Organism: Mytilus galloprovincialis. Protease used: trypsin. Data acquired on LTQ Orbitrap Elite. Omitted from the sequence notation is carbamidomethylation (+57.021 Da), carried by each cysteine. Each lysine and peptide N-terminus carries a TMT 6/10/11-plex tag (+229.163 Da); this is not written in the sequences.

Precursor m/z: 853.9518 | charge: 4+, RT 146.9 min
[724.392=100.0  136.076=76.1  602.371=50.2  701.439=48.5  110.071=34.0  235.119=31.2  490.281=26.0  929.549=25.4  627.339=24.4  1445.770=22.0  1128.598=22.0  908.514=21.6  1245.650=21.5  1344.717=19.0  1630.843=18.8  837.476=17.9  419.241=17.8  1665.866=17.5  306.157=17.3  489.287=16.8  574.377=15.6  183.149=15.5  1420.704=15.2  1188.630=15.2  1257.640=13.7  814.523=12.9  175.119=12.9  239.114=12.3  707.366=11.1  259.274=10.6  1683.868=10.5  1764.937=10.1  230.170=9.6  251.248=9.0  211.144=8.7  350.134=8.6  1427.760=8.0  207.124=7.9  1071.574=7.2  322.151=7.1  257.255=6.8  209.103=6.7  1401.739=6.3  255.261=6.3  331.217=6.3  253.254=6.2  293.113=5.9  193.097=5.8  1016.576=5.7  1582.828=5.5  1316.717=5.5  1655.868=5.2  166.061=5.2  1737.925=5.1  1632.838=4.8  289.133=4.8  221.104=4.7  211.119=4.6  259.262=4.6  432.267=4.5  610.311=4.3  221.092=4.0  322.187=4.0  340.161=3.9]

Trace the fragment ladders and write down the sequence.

The precursor ion at m/z 853.9518 carries charge 4+, so its neutral mass is 3411.778 Da.

From the C-terminus, the y series, with water plus one proton (19.018) as its origin:
y1 175.119: +156.101 = R
y2 306.157: +131.038 = M
y3 419.241: +113.084 = L/I
y4 490.281: +71.040 = A
y5 627.339: +137.058 = H
y6 724.392: +97.053 = P
y7 837.476: +113.084 = L/I
y8 908.514: +71.038 = A
y9 1071.574: +163.060 = Y
y10 1128.598: +57.024 = G
y11 1257.640: +129.042 = E
y12 1420.704: +163.064 = Y
y14 1630.843: +210.139 = possibly L/I + P (order not shown)
The last y ion falls 1781.94 short of MH+, which corresponds to unidentified residues

Here is the b series, read from the N-terminus and starting from a proton (1.007):
b1 331.217: +330.210 = T with the terminal +229.16
b2 432.267: +101.050 = T
b3 489.287: +57.020 = G
b4 602.371: +113.084 = L/I
b5 701.439: +99.068 = V
b6 814.523: +113.084 = L/I
b7 929.549: +115.026 = D
b8 1016.576: +87.027 = S
b10 1188.630: +172.054 = possibly D + G (order not shown)
b11 1245.650: +57.020 = G
b12 1344.717: +99.067 = V
b13 1445.770: +101.053 = T
b14 1582.828: +137.058 = H
b15 1683.868: +101.040 = T

Given the precursor mass, the b ion at 1683.868 and the y ion at 1630.843 break bonds that are 99.08 apart: V

These singly charged ions give only part of the sequence: TTGLVLDS(172.054 Da)GVTHTV(210.139 Da)YEGYALPHALMR. Mass does not tell L from I, so L stands for either.

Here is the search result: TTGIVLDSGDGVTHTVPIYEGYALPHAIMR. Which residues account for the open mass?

Gap 172.054 -> GD (172.048)
Gap 210.139 -> PI (210.137)
Calculated mass 3411.770 Da; observed 3411.778 Da.

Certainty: almost certain, 99%
Explained peaks: 175.119 y1 | 306.157 y2 | 419.241 y3 | 490.281 y4 | 627.339 y5 | 724.392 y6 | 837.476 y7 | 908.514 y8 | 1071.574 y9 | 1128.598 y10 | 1257.640 y11 | 1420.704 y12 | 1630.843 y14 | 331.217 b1 | 432.267 b2 | 489.287 b3 | 602.371 b4 | 701.439 b5 | 814.523 b6 | 929.549 b7 | 1016.576 b8 | 1188.630 b10 | 1245.650 b11 | 1344.717 b12 | 1445.770 b13 | 1582.828 b14 | 1683.868 b15 | 289.133 y2-17 | 610.311 y5-17 | 707.366 y6-17 | 1427.760 b13-18 | 1665.866 b15-18 | 1764.937 b16-18 | 574.377 a4 | 1316.717 a12 | 183.149 internal PI-28 | 193.097 internal GY-28 | 207.124 internal PH-28 | 209.103 internal HA | 211.119 internal TH-28 | 211.144 internal PI | 221.092 internal GY | 221.104 internal TH-18 | 235.119 internal PH | 239.114 internal TH | 293.113 internal YE | 322.151 internal THT-18 | 322.187 internal HAI | 340.161 internal THT | 350.134 internal YEG | 110.071 imm. H | 136.076 imm. Y | 230.170 cleaved tag